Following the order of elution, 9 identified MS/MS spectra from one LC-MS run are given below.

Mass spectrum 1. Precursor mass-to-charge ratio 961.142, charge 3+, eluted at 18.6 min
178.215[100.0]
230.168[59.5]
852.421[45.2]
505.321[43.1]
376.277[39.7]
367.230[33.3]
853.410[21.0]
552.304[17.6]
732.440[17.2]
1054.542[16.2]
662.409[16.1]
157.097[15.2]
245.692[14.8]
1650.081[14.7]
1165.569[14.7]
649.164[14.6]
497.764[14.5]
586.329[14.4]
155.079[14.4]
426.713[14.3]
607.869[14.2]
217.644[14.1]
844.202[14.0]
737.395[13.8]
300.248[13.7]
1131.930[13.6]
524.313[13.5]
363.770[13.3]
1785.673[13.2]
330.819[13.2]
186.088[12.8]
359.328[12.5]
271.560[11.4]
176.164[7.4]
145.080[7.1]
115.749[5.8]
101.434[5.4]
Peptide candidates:
#1 (+229.16)-HGQGQDQGQGPSQESAAEQGAVEK(+229.16) (90%)
Peak identities:
- y1, 376.277
- y2, 505.321
- y5, 732.440
- b1, 367.230
- b3, 552.304
- b5, 737.395
- b6, 852.421
- b6^2, 426.713
- b9, 1165.569
- a3, 524.313

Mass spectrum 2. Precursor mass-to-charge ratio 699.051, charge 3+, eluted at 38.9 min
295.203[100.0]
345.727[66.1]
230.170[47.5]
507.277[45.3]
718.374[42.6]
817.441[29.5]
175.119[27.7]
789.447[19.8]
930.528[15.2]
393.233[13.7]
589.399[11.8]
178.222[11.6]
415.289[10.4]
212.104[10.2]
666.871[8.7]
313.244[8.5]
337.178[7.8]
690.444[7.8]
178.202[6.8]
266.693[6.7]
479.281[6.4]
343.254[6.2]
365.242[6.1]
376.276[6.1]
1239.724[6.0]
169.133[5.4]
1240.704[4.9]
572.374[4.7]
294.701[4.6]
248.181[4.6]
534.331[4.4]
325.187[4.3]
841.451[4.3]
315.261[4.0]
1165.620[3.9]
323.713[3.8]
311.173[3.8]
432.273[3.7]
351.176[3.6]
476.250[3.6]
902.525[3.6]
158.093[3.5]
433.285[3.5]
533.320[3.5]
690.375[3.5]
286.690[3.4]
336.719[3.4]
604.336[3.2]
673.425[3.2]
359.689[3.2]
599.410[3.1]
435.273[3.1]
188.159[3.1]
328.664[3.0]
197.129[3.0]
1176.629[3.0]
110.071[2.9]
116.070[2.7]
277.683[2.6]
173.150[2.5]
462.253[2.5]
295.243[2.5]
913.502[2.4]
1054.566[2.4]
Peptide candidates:
#1 (+229.16)-YNPNVLPVQC(+47.98)TGK(+229.16)R (90%)
Peak identities:
- y1, 175.119
- y2^2, 266.693
- y3, 589.399
- y3^2, 295.203
- y4, 690.444
- y4^2, 345.727
- y8, 1165.620
- b1, 393.233
- b2, 507.277
- b3, 604.336
- b4, 718.374
- b5, 817.441
- b6, 930.528
- y1-NH3, 158.093
- y3-NH3, 572.374
- y3-NH3^2, 286.690
- y4-NH3, 673.425
- y4-H2O^2, 336.719
- y6-H2O^2, 476.250
- b6-NH3, 913.502
- a1, 365.242
- a2, 479.281
- a4, 690.375
- a5, 789.447
- a6, 902.525
- int. PV-CO, 169.133
- int. PV, 197.129
- int. NP, 212.104
- int. PNV, 311.173
- int. PVQ, 325.187
- int. GK(+229.16), 415.289
- whole tag, 230.170

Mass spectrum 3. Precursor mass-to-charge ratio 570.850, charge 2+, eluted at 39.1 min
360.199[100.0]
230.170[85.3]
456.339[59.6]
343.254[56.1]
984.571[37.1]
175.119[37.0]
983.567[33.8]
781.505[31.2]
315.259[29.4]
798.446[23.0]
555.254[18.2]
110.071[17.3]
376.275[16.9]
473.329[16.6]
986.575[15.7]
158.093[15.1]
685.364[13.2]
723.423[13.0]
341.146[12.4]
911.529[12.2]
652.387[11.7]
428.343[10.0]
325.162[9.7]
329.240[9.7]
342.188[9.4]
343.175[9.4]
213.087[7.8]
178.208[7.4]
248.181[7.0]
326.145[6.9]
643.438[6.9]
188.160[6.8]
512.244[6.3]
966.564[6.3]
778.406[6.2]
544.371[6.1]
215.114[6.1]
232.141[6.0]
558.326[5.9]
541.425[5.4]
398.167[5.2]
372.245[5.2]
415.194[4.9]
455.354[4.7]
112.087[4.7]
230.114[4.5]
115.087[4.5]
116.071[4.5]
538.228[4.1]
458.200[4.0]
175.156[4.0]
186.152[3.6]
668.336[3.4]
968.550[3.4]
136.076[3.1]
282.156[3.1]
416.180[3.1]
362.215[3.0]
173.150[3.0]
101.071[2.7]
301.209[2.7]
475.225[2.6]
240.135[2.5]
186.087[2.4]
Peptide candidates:
#1 (+229.16)-LILPDQGR (99%)
Peak identities:
- y1, 175.119
- y2, 232.141
- y3, 360.199
- y4, 475.225
- y6, 685.364
- y7, 798.446
- b1, 343.254
- b2, 456.339
- b5, 781.505
- y1-NH3, 158.093
- y2-NH3, 215.114
- y3-H2O, 342.188
- y3-NH3, 343.175
- y4-NH3, 458.200
- y5-NH3, 555.254
- y6-NH3, 668.336
- a1, 315.259
- a2, 428.343
- a3, 541.425
- int. QG, 186.087
- int. PD, 213.087
- int. PDQ, 341.146
- int. PDQG, 398.167
- imm. Q, 101.071
- imm. R-NH3, 112.087
- whole tag, 230.170

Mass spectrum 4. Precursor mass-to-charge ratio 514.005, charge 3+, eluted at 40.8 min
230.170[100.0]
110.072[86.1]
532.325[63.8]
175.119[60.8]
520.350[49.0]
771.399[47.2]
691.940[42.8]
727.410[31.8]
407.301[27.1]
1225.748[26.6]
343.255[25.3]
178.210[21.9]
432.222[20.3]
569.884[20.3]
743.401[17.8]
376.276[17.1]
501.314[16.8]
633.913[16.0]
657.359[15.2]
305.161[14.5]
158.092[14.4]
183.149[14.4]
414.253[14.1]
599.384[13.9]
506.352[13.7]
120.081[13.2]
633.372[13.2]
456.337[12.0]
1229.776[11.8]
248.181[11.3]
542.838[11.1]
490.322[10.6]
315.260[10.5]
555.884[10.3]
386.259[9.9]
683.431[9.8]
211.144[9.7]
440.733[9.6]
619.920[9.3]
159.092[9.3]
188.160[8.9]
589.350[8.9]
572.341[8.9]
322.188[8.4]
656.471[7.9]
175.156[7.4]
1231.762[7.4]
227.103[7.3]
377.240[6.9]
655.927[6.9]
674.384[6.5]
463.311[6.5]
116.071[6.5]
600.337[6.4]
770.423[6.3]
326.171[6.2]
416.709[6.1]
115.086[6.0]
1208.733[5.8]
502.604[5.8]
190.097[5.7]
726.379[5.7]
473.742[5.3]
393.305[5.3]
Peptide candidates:
#1 (+229.16)-LIK(+229.16)PEVQVR (99%)
Peak identities:
- y1, 175.119
- y4, 501.314
- y6, 727.410
- y7^2, 542.838
- y8^2, 599.384
- b1, 343.255
- b2, 456.337
- b3^2, 407.301
- b5^2, 520.350
- b6^2, 569.884
- b7^2, 633.913
- y1-NH3, 158.092
- a1, 315.260
- int. PEV, 326.171
- int. K(+229.16)PEV, 683.431
- whole tag, 230.170

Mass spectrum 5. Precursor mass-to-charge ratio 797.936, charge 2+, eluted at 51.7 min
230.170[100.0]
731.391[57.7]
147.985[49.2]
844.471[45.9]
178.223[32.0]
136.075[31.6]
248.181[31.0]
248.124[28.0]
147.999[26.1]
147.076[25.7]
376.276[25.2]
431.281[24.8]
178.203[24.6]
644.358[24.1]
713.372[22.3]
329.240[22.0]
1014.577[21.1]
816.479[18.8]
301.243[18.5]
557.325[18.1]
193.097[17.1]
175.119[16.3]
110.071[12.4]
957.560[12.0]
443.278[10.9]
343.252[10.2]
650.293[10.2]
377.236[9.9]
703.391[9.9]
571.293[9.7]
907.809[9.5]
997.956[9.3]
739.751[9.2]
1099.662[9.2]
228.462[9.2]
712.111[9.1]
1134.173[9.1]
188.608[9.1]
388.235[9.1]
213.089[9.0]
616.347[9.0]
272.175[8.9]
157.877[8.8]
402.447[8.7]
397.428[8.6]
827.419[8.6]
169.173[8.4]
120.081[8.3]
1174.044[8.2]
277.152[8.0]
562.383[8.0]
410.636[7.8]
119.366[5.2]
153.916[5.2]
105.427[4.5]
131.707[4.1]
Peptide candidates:
#1 (+229.16)-VNNSSLIGLGYTQ (99%)
Peak identities:
- y1, 147.076
- y2, 248.124
- b1, 329.240
- b2, 443.278
- b3, 557.325
- b4, 644.358
- b5, 731.391
- b6, 844.471
- b7, 957.560
- b8, 1014.577
- b5-H2O, 713.372
- a1, 301.243
- a5, 703.391
- a6, 816.479
- imm. Y, 136.075
- whole tag, 230.170

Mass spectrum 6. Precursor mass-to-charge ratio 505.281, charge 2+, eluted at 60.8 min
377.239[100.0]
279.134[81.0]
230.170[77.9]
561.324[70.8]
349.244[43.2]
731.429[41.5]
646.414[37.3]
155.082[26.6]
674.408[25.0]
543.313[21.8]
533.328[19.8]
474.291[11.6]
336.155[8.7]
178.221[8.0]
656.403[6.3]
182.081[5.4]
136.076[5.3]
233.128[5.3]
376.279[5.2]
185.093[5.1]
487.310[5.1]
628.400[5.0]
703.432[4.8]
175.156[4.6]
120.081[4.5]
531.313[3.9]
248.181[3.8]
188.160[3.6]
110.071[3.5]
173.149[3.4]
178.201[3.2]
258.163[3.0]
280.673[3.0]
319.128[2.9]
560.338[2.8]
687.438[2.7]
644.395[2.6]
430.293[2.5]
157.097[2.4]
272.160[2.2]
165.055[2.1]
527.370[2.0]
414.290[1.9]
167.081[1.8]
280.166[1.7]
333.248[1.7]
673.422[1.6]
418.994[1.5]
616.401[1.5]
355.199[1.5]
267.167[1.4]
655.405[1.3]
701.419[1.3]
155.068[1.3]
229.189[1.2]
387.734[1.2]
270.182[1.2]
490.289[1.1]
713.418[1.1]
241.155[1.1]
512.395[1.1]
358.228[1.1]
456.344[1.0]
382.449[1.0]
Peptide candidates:
#1 (+229.16)-FPSLGPY (98%)
Peak identities:
- y1, 182.081
- y2, 279.134
- y3, 336.155
- b1, 377.239
- b2, 474.291
- b3, 561.324
- b4, 674.408
- b5, 731.429
- b3-H2O, 543.313
- b4-H2O, 656.403
- b5-H2O, 713.418
- a1, 349.244
- a3, 533.328
- a4, 646.414
- a5, 703.432
- int. GP, 155.082
- int. PS-CO, 157.097
- int. PS-H2O, 167.081
- int. PS, 185.093
- int. PSLG, 355.199
- imm. F, 120.081
- imm. Y, 136.076
- whole tag, 230.170

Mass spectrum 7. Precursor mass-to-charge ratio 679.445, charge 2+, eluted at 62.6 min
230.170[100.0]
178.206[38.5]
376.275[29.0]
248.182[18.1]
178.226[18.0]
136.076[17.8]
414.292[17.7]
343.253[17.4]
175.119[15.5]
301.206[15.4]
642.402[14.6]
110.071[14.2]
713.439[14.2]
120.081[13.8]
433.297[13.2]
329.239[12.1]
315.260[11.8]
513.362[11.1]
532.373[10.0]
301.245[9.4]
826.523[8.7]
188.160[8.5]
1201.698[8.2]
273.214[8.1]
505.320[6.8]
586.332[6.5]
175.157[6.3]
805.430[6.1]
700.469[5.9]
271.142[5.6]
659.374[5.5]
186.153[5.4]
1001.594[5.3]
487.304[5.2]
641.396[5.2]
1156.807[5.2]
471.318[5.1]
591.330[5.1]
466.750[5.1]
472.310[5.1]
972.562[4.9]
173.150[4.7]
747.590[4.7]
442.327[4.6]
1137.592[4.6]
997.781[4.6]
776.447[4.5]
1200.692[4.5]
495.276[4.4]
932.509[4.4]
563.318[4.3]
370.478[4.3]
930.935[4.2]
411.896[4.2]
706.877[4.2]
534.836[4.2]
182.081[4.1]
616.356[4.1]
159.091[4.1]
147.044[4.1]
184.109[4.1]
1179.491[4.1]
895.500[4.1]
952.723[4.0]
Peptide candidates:
#1 (+229.16)-AIVEALVGK(+229.16) (99%)
Peak identities:
- y1, 376.275
- y2, 433.297
- b1, 301.206
- b2, 414.292
- b3, 513.362
- b4, 642.402
- b5, 713.439
- b6, 826.523
- a1, 273.214
- whole tag, 230.170

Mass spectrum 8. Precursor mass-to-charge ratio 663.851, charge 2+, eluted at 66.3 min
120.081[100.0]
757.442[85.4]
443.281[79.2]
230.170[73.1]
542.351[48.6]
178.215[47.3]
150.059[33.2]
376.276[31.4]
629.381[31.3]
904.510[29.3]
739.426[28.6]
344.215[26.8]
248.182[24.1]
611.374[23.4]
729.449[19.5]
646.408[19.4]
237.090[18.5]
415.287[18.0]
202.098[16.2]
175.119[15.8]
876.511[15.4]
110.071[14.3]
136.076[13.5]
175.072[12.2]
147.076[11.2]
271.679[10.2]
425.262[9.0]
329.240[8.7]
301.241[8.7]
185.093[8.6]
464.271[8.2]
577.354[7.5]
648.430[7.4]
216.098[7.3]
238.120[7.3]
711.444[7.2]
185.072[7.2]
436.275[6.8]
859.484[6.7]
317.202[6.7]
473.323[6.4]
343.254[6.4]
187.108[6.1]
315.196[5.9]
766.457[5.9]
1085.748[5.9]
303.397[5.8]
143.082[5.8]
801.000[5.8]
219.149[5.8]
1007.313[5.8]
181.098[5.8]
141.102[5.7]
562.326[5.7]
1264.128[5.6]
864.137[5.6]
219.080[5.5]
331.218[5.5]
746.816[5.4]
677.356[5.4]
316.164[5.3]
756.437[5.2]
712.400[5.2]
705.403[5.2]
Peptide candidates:
#1 (+229.16)-NVVSQFVSSM (99%)
Peak identities:
- y1, 150.059
- y2, 237.090
- b1, 344.215
- b2, 443.281
- b3, 542.351
- b4, 629.381
- b5, 757.442
- b6, 904.510
- y2-H2O, 219.080
- b4-H2O, 611.374
- b5-H2O, 739.426
- a2, 415.287
- a5, 729.449
- a6, 876.511
- int. SS-CO, 147.076
- int. SS, 175.072
- int. VS, 187.108
- int. SQ, 216.098
- imm. F, 120.081
- whole tag, 230.170

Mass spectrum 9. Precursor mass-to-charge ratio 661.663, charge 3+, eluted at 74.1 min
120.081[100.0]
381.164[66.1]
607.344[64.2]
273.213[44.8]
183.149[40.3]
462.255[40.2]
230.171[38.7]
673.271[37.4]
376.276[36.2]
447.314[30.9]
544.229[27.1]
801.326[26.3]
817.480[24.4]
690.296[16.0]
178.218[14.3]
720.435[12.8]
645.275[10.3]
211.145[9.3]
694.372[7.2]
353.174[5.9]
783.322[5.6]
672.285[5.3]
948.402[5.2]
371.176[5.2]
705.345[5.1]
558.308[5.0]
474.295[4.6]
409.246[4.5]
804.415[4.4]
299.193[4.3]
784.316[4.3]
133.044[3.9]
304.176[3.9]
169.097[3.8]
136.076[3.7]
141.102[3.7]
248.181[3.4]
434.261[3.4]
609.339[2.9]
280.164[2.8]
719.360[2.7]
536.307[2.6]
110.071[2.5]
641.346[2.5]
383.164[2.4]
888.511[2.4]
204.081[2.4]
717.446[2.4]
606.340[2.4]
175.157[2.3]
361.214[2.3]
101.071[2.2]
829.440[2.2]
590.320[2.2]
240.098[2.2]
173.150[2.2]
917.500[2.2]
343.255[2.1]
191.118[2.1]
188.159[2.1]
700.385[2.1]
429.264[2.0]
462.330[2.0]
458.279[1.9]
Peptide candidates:
#1 (+229.16)-C(+47.98)YEQFFAPIC(+57.02)AK(+229.16) (90%)
Peak identities:
- y1, 376.276
- y2, 447.314
- y3, 607.344
- y3^2, 304.176
- y4, 720.435
- y5, 817.480
- y5^2, 409.246
- y6, 888.511
- b1, 381.164
- b2, 544.229
- b3, 673.271
- b4, 801.326
- b5, 948.402
- y3-NH3, 590.320
- b4-H2O, 783.322
- a1, 353.174
- a3, 645.275
- int. AP-CO, 141.102
- int. AP, 169.097
- int. PI-CO, 183.149
- int. PI, 211.145
- int. PIC(+57.02), 371.176
- imm. Q, 101.071
- imm. F, 120.081
- imm. C(cam), 133.044
- imm. Y, 136.076
- whole tag, 230.171

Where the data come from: Derived from Mus musculus. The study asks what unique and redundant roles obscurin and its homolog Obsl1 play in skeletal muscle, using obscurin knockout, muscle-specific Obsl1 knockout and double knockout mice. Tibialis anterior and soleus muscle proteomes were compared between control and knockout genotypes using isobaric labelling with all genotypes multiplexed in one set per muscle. The sample: run type: fraction series; material: soleus muscle. Proteins were digested with trypsin. The measurements used LTQ Orbitrap Elite as the mass spectrometer and HCD for fragmentation.